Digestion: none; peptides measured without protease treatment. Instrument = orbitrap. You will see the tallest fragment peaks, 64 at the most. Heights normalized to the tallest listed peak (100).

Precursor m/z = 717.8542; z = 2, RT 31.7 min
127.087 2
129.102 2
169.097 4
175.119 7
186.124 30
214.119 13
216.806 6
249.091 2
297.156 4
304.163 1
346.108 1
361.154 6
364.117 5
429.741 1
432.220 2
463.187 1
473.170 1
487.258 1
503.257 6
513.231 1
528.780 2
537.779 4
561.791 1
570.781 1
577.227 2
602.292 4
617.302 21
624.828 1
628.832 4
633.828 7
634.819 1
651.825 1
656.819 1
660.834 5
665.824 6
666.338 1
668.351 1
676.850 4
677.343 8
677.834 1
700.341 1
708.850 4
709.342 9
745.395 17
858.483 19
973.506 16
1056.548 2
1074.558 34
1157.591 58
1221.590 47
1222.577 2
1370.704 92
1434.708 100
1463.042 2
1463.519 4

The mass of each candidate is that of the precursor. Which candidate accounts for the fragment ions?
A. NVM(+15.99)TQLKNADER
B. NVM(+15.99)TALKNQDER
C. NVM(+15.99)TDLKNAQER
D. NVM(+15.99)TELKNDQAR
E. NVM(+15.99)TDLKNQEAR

The answer is C. Matches (b and y ions) = 10 for A, 10 for B, 17 for C, 9 for D and 15 for E.

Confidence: 99%
What each peak is: y1 175.12; a2 186.12; b2 214.12; internal M(+15.99)T 249.09; b3-CH4SO 297.16; y2 304.16; internal M(+15.99)TD-H2O 346.11; b3 361.15; internal M(+15.99)TD 364.12; y7^2+ 429.74; y3 432.22; internal VM(+15.99)TD 463.19; y8^2+ 487.26; y4 503.26; b5-CH4SO 513.23; y9-H2O^2+ 528.78; y9^2+ 537.78; b5 577.23; y10-H2O^2+ 602.29; y5 617.30; y11-CH4SO^2+ 628.83; y11-H2O^2+ 651.83; y11^2+ 660.83; p-H2O^2+ 708.85; p-NH3^2+ 709.34; y6 745.40; y7 858.48; y8 973.51; y9-H2O 1056.55; y9 1074.56; y10-CH4SO 1157.59; y10 1221.59; p 1434.71